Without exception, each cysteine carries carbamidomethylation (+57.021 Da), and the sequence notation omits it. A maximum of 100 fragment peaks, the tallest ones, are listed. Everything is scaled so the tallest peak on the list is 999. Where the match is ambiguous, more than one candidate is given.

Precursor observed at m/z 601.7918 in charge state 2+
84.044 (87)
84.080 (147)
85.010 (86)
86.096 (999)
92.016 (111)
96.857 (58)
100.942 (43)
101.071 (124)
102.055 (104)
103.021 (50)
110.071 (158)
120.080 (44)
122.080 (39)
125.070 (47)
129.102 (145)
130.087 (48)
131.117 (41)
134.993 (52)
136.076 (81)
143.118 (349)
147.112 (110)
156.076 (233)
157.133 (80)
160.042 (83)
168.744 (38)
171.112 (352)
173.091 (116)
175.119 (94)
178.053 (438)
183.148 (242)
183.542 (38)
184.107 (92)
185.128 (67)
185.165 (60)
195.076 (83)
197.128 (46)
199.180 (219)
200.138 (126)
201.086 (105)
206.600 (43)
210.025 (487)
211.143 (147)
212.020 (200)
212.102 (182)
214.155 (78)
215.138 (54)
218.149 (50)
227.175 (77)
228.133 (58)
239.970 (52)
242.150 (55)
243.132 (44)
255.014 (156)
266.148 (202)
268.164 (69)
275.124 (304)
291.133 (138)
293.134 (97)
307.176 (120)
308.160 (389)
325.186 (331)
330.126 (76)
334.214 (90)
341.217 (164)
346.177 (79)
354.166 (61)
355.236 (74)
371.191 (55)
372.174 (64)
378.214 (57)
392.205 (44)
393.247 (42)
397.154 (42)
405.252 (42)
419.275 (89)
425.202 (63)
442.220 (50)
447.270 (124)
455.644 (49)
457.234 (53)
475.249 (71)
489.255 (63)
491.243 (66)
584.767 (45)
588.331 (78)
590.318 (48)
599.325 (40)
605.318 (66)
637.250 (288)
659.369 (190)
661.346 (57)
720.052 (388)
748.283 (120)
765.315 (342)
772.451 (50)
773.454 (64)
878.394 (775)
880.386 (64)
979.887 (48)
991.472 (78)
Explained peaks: y1 +R 175.119 | y3 +GN 346.177 | y5 +CM 637.250 | y6 +Q 765.315 | y7 +L 878.394 | y8 +I 991.472 | b2 +NP 212.102 | b3 +I 325.186 | y6-NH3 748.283 | b2-NH3 195.076 | b3-H2O 307.176 | b3-NH3 308.160 | a2 184.107 | imm. Q-NH3 84.044 | imm. L/I 86.096 | imm. Q 101.071
Peptide: NPILQCMGNR (99%)
Modifications: only the fixed ones
Chemical formula: C48H83N17O15S2
Monoisotopic mass: 1201.5696 Da
Explained intensity: 32%
Cleavages seen: 6 of 9
Source protein: Beta-defensin 19 (Defb19, Q8K3I8)
Residues: 22-31
Precursor neutral mass: 1201.569 Da
Stretches of unproven order: N1-P2, C6-M7, G8-N9

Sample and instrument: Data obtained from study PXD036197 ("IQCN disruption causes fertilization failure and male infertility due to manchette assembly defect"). The biological material was derived from Mus musculus. Experimental condition: strain: C57BL/6J; material: testis; time: 8 weeks of age; extract: calmodulin immunoprecipitation eluate. Digestion protease: trypsin. Data acquired on Q Exactive HF. Where isotope peaks gave a fragment's charge, it was converted to its singly charged m/z.